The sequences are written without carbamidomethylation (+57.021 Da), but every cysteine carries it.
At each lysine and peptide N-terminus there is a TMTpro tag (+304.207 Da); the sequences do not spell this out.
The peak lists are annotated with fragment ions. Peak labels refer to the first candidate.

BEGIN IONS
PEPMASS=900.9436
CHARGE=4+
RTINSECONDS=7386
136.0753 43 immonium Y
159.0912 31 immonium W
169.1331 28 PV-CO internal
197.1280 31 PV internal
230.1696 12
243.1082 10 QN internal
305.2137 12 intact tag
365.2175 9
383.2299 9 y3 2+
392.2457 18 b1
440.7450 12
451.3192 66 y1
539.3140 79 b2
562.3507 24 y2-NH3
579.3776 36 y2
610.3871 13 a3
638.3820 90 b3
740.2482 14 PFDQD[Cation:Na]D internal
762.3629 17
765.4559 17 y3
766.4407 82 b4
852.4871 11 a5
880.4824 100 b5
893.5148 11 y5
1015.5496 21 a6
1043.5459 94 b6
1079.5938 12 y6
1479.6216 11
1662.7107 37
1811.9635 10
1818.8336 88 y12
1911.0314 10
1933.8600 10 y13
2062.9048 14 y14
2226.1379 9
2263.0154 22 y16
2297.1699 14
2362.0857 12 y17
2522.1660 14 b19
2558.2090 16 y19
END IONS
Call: SFVQNYPVVSIEDPFDQDDWGAWQK and a sodium ion in place of a proton (+21.982 Da), position not fixed by the fragments
Chance of being right: 90%
Species: Mus musculus

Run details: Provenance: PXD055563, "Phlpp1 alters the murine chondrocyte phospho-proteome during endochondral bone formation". The sample originates from Mus musculus. Protease: trypsin. The instrument in this experiment was Orbitrap Fusion Lumos.